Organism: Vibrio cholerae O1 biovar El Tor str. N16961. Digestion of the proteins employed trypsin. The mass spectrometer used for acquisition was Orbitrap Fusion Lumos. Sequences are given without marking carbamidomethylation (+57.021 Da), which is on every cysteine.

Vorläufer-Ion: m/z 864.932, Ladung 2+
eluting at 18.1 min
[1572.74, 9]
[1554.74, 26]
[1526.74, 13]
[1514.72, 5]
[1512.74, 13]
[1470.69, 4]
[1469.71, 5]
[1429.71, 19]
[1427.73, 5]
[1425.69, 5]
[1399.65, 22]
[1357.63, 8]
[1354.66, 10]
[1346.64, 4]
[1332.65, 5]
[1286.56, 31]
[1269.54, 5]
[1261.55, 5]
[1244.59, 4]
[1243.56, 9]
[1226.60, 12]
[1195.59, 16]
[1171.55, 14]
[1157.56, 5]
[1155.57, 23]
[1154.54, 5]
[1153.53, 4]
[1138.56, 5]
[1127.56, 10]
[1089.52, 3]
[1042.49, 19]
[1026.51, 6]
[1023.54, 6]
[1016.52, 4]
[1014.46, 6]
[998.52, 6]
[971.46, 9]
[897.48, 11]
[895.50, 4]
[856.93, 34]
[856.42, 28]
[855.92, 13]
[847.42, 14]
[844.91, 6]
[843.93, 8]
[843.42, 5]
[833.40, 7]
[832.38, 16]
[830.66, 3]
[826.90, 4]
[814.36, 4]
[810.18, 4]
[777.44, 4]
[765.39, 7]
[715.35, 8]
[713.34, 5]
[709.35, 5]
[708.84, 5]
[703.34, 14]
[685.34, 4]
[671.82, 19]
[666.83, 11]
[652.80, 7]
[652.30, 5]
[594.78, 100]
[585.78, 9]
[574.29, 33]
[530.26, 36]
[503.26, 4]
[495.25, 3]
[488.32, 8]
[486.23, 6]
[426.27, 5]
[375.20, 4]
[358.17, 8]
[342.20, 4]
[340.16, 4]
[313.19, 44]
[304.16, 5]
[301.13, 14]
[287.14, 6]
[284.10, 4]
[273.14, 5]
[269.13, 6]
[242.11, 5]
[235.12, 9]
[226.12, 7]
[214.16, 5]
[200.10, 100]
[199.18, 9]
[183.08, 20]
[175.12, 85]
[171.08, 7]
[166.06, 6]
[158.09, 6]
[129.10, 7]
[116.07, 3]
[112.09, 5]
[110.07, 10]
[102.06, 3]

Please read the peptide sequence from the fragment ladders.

The precursor has m/z 864.932 and charge 2+, which gives a neutral mass of 1727.849 Da.

The y series goes from the C-terminus, and its starting value is water plus a proton (19.018):
y1 175.12: +156.10 = R
y2 304.16: +129.04 = E
y3 375.20: +71.04 = A
y4 503.26: +128.06 = Q
y5 574.29: +71.03 = A
y6 703.34: +129.05 = E
y7 832.38: +129.04 = E
Subtract the last y ion from the whole peptide (MH+): 896.48 = a stretch of undetermined residues

Stepping through the b ions from the N-terminus, beginning from a proton (1.007):
b2 200.10: +199.09 = a gap, perhaps A + Q
b3 313.19: +113.09 = L/I
b4 426.27: +113.08 = L/I
b ion 897.48: +471.21 = a stretch of undetermined residues
b ion 1026.51: +129.03 = E
b ion 1155.57: +129.06 = E
b ion 1226.60: +71.03 = A
b ion 1354.66: +128.06 = Q
b ion 1425.69: +71.03 = A
b ion 1554.74: +129.05 = E
Remainder from the last b ion to MH+ minus water: 156.11 = R

These singly charged ions give only part of the sequence: [199.09 Da]LL[471.21 Da]EEAQAER. L is written for L/I.

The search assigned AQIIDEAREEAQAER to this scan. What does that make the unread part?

AQ accounts for the 199.09 gap (calc. 199.096).
DEAR accounts for the 471.21 gap (calc. 471.208).
The peptide's calculated mass is 1727.844 Da.

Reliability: 99%
Annotated peaks: y1 = 175.12 | y2 = 304.16 | y3 = 375.20 | y4 = 503.26 | y5 = 574.29 | y6 = 703.34 | y7 = 832.38 | y9++ = 530.26 | y10++ = 594.78 | y11++ = 652.30 | y12++ = 708.84 | y13++ = 765.39 | b2 = 200.10 | b3 = 313.19 | b4 = 426.27 | b8 = 897.48 | b9 = 1026.51 | b10 = 1155.57 | b11 = 1226.60 | b12 = 1354.66 | b13 = 1425.69 | b14 = 1554.74 | y1-NH3 = 158.09 | y2-NH3 = 287.14 | y3-NH3 = 358.17 | y4-NH3 = 486.23 | y6-H2O = 685.34 | y7-H2O = 814.36 | y8-NH3 = 971.46 | y9-NH3 = 1042.49 | y10-H2O++ = 585.78 | y11-NH3 = 1286.56 | y12-NH3 = 1399.65 | y13-NH3 = 1512.74 | b2-NH3 = 183.08 | a9 = 998.52 | a10 = 1127.56 | a14 = 1526.74 | precursor-H2O++ = 855.92 | precursor-NH3++ = 856.42 | internal-IID = 342.20 | imm E = 102.06 | imm R-NH3 = 112.09 | y11++ M+1 = 652.80 | y12++ M+1 = 709.35 | precursor-NH3++ M+1 = 856.93